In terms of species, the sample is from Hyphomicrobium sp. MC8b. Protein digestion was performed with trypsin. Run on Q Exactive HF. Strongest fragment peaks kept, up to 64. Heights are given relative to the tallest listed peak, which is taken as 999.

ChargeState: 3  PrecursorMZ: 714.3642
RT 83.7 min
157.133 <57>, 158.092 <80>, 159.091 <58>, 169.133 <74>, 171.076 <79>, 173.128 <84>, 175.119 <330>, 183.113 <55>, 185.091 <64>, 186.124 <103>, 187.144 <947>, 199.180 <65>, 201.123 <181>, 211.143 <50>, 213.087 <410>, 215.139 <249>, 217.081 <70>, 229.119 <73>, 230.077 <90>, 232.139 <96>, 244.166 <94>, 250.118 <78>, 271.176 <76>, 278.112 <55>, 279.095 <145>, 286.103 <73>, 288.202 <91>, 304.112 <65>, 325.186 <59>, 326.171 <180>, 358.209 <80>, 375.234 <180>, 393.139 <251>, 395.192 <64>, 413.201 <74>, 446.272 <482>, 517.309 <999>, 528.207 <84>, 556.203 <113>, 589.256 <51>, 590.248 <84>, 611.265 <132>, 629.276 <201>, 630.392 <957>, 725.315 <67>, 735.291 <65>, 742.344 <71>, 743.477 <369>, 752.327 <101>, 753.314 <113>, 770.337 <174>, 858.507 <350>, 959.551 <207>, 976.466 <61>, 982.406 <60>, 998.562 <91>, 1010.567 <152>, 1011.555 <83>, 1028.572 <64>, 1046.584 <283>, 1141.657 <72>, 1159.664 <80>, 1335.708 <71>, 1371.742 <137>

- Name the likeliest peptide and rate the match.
  TIYDNYPDLSTDILAASIR
Confidence: 99%
Runners-up: nothing close

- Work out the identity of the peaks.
  - y1-17, 158.092
- internal-LS-28, 173.128
- y1, 175.119
- internal-LS-18, 183.113
- internal-PD-28, 185.091
- a2, 187.144
- internal-LS, 201.123
- internal-PD, 213.087
- b2, 215.139
- internal-TD, 217.081
- internal-DL, 229.119
- internal-DN, 230.077
- internal-NY-28, 250.118
- y2-17, 271.176
- internal-NY, 278.112
- internal-YD, 279.095
- internal-STD-18, 286.103
- y2, 288.202
- internal-STD, 304.112
- internal-PDL, 326.171
- y3-17, 358.209
- y3, 375.234
- internal-YDN, 393.139
- internal-PDLS, 413.201
- y4, 446.272
- y5, 517.309
- internal-YDNY, 556.203
- b5-18, 589.256
- b5-17, 590.248
- internal-PDLSTD, 629.276
- y6, 630.392
- a6, 742.344
- y7, 743.477
- b6-18, 752.327
- b6-17, 753.314
- b6, 770.337
- y8, 858.507
- y9, 959.551
- b8, 982.406
- y10-18, 1028.572
- y10, 1046.584
- y11-18, 1141.657
- y11, 1159.664
- y13, 1371.742

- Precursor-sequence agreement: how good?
  The deviation from the calculated m/z of 714.3635 is +0.9 ppm.